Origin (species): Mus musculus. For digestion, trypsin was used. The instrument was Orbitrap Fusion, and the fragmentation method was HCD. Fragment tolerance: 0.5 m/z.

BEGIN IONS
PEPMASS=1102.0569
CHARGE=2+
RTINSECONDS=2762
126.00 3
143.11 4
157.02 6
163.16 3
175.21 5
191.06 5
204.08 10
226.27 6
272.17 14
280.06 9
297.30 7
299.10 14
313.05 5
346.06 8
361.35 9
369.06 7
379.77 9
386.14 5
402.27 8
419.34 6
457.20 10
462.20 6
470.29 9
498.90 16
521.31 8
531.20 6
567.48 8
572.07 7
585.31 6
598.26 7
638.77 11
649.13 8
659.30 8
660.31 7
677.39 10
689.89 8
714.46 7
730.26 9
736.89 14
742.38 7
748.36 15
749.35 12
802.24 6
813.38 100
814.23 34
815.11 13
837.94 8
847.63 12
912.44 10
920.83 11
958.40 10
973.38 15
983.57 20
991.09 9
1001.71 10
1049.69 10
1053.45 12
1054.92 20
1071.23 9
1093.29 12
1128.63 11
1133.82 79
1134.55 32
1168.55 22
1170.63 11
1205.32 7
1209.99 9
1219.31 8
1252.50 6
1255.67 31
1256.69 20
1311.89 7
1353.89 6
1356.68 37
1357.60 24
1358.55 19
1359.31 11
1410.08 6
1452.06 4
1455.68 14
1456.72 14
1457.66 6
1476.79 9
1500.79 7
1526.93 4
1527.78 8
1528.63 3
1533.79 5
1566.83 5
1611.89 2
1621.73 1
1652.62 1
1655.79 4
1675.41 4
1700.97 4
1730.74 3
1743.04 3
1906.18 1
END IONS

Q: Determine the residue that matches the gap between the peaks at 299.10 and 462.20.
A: With a residue mass of 163.06, tyrosine (Y) matches the gap of 163.10.

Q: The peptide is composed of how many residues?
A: A total of 25 residues.

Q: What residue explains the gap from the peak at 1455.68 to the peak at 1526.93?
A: Delta = 71.25; match: alanine (A) (residue mass 71.04).

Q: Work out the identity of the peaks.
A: 175.21 = y1, 272.17 = y2, 813.38 = y9, 912.44 = y10, 983.57 = y11, 1168.55 = y14, 1255.67 = y15, 1356.68 = y16, 1455.68 = y17, 1526.93 = y18, 299.10 = b3, 462.20 = b4, 677.39 = b7, 748.36 = b8, 157.02 = y1-H2O, 531.20 = b5-H2O, 659.30 = b7-H2O, 730.26 = b8-H2O, 143.11 = a2, 521.31 = a5, 1093.29 = prec-H2O^2, 814.23 = y9 isotope, 1256.69 = y15 isotope, 1357.60 = y16 isotope, 1456.72 = y17 isotope

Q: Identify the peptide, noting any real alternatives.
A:
1) AVQYSGAAVTSGGAAVPSGGAATPR (99%)

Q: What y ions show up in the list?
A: y1, y2, y9, y10, y11, y14, y15, y16, y17 and y18.

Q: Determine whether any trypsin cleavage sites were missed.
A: Zero.

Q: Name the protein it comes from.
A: Armadillo repeat-containing X-linked protein 2 (Armcx2, Q6A058), residues 319 to 343.

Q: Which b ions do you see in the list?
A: b3, b4, b7 and b8.